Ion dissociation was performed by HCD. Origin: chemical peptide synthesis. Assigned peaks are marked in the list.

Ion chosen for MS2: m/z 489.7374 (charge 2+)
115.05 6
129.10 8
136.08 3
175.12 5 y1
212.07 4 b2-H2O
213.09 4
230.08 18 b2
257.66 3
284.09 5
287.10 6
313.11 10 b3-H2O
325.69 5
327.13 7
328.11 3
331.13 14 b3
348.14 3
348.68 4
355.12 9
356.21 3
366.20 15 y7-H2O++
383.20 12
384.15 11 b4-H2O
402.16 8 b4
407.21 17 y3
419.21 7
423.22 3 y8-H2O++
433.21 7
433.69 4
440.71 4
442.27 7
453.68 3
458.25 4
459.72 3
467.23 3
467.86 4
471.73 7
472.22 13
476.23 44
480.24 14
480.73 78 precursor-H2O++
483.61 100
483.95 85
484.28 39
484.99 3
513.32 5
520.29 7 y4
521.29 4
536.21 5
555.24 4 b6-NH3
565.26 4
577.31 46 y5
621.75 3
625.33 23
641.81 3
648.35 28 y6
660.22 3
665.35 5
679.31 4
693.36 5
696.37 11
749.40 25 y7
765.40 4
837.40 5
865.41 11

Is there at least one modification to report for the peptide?
No, there is none to report.

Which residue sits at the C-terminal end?
Arginine, written R.

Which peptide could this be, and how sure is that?
DNTAGIMTR [99%]